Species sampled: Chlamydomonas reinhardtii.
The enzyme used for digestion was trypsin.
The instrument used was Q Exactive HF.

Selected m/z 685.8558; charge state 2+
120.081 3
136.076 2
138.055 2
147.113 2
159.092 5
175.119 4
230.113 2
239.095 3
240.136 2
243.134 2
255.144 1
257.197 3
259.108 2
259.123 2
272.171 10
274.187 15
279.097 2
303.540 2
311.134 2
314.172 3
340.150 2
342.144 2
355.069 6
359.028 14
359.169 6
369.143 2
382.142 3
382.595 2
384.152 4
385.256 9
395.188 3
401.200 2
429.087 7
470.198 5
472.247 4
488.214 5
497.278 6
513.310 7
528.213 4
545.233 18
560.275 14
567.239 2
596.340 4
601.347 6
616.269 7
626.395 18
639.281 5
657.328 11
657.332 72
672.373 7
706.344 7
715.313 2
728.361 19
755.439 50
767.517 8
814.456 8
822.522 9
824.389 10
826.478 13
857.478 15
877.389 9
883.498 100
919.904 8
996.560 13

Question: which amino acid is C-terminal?
Arginine [R].

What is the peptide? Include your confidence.
- [Gln->pyro-Glu]-QFTQGAELQLPR, very strong, 99%

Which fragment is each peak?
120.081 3 imm(F)
136.076 2 unassigned
138.055 2 unassigned
147.113 2 unassigned
159.092 5 unassigned
175.119 4 y1
230.113 2 internal TQ
239.095 3 unassigned
240.136 2 unassigned
243.134 2 internal EL
255.144 1 y2-NH3
257.197 3 unassigned
259.108 2 b2
259.123 2 unassigned
272.171 10 y2
274.187 15 unassigned
279.097 2 unassigned
303.540 2 unassigned
311.134 2 unassigned
314.172 3 internal AEL
340.150 2 unassigned
342.144 2 b3-H2O
355.069 6 unassigned
359.028 14 unassigned
359.169 6 unassigned
369.143 2 unassigned
382.142 3 unassigned
382.595 2 unassigned
384.152 4 unassigned
385.256 9 y3
395.188 3 unassigned
401.200 2 unassigned
429.087 7 unassigned
470.198 5 b4-H2O
472.247 4 unassigned
488.214 5 b4
497.278 6 y9-H2O²⁺
513.310 7 y4
528.213 4 b5-NH3
545.233 18 b5
560.275 14 unassigned
567.239 2 unassigned
596.340 4 unassigned
601.347 6 unassigned
616.269 7 b6
626.395 18 y5
639.281 5 unassigned
657.328 11 unassigned
657.332 72 unassigned
672.373 7 unassigned
706.344 7 unassigned
715.313 2 unassigned
728.361 19 unassigned
755.439 50 y6
767.517 8 unassigned
814.456 8 unassigned
822.522 9 unassigned
824.389 10 unassigned
826.478 13 y7
857.478 15 unassigned
877.389 9 unassigned
883.498 100 y8
919.904 8 unassigned
996.560 13 unassigned